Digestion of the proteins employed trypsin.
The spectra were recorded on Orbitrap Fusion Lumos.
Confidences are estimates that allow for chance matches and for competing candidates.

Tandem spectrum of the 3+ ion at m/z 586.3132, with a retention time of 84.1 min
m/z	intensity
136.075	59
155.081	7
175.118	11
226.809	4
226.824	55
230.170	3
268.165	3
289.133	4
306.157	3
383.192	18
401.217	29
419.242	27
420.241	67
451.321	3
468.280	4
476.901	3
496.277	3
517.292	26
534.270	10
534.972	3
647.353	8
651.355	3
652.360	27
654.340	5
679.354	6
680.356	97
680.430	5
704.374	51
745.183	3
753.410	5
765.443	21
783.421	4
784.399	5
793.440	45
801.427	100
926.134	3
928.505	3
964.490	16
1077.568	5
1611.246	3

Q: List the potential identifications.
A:
- [+304.2071]-DPYLYPGLDIMR, 99%

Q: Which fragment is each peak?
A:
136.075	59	immonium Y
155.081	7	int(PG)
175.118	11	y1
226.809	4	?
226.824	55	?
230.170	3	?
268.165	3	int(PGL)
289.133	4	y2-NH3
306.157	3	y2
383.192	18	int(PGLD)
401.217	29	y7^2+
419.242	27	y3
420.241	67	b1
451.321	3	?
468.280	4	?
476.901	3	?
496.277	3	int(PGLDI)
517.292	26	b2
534.270	10	y4
534.972	3	?
647.353	8	y5
651.355	3	?
652.360	27	a3
654.340	5	?
679.354	6	?
680.356	97	b3
680.430	5	?
704.374	51	y6
745.183	3	?
753.410	5	?
765.443	21	a4
783.421	4	y7-H2O
784.399	5	y7-NH3
793.440	45	b4
801.427	100	y7
926.134	3	?
928.505	3	?
964.490	16	y8
1077.568	5	y9
1611.246	3	?